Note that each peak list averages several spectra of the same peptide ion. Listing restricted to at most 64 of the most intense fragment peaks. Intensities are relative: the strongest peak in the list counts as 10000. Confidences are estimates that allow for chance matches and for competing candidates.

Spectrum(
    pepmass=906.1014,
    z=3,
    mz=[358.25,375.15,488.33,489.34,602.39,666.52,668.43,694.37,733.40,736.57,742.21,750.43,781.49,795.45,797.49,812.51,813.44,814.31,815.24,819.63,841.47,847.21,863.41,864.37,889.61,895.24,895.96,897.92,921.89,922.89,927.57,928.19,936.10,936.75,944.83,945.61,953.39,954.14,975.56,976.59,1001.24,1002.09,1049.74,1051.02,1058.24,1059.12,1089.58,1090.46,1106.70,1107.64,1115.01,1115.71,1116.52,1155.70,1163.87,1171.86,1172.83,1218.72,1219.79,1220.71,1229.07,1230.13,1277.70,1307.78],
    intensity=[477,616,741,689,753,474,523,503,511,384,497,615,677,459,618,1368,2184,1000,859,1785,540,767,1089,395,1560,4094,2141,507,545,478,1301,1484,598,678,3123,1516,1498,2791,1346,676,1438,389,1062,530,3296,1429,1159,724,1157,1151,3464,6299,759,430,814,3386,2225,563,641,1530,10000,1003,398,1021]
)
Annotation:
y3: 375.15
y4: 488.33
y5: 602.39
y11++: 666.52
y7-NH3: 795.45
y7: 812.51
y14++: 841.47
b16++: 953.39
y8: 975.56
y8 iso1: 976.59
b18++: 1058.24
y9: 1089.58
y9 iso1: 1090.46
b19++ or y19++: 1115.01
b20++: 1171.86
y10: 1218.72
Matches:
1. NFNINNM(ox)NGHVNLENYPLNINNK (99%)
Chemical formula: C116H178N36O38S
Calculated monoisotopic mass: 2715.2823 Da
Matched intensity: 24%

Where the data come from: Taxon: Plasmodium falciparum. Note that fragmentation was by CID. Fragment m/z values are accurate only to about 0.5.